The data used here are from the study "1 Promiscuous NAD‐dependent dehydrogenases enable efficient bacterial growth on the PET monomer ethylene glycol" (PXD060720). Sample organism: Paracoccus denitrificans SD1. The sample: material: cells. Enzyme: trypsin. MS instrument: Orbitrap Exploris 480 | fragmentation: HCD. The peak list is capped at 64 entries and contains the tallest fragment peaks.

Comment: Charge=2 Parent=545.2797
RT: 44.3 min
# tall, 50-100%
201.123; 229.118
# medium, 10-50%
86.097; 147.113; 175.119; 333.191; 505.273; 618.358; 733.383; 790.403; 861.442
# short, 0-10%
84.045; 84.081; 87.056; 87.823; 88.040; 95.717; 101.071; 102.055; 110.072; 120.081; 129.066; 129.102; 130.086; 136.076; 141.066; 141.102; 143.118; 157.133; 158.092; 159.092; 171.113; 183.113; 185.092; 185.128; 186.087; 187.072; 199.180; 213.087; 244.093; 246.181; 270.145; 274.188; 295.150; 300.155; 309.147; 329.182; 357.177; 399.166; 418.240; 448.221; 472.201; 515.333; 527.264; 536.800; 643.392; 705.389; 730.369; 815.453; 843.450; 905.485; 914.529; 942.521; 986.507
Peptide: DLAGDLSGSVR
Estimated confidence: 99%
Modifications: none
Chemical formula: C44H76N14O18
Calculated monoisotopic mass: 1088.5462 Da
Bond coverage: 8 of 10
From protein: Transcriptional regulator, LysR family (Pden_3454, A1B7N1)
Protein positions: 179-189
Neutral mass: 1088.545 Da
Interpreted peaks: immonium L/I at 86.097, a1 at 88.040, int. AG-CO at 101.071, int. AG at 129.066, int. LA-CO at 157.133, y1-NH3 at 158.092, y1 at 175.119, int. LA at 185.128, a2 at 201.123, b2 at 229.118, int. AGD at 244.093, y2 at 274.188, b3 at 300.155, a4 at 329.182, b4 at 357.177, y4 at 418.240, b5 at 472.201, y5 at 505.273, y6 at 618.358, y7 at 733.383, y8 at 790.403, y9 at 861.442